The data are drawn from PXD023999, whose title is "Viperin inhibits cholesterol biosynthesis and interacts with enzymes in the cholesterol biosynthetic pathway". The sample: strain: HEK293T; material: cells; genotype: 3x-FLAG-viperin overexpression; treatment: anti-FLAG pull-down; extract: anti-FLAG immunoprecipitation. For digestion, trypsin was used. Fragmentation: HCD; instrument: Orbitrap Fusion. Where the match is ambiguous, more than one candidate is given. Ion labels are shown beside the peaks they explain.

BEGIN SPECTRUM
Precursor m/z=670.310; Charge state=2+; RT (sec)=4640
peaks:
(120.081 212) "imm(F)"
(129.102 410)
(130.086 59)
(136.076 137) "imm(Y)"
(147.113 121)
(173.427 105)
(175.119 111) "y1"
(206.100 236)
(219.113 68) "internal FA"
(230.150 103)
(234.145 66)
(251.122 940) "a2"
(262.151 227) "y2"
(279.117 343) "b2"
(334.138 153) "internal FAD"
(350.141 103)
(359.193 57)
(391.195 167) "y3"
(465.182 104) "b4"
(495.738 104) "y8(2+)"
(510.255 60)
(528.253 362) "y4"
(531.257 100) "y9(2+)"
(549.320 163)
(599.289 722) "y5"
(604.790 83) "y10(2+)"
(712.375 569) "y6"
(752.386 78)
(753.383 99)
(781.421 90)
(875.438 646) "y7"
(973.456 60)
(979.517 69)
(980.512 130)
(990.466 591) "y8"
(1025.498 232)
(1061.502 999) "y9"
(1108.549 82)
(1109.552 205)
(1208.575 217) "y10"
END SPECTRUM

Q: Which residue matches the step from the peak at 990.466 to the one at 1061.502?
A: That is a gap of 71.036, so it matches alanine (A) (residue mass 71.037).

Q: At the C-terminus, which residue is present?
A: It is arginine (R).

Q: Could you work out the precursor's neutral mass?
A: Neutral mass: 1338.605 Da; formula: (m/z − 1.00728) × 2.

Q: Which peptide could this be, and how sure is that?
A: MFADYLAHESR (confident, 99%)

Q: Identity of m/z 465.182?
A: Identity of m/z 465.182: b4 - the first 4 residues (MFAD), charge 1+.

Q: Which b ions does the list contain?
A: b2 and b4.

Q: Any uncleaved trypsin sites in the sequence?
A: Zero missed sites.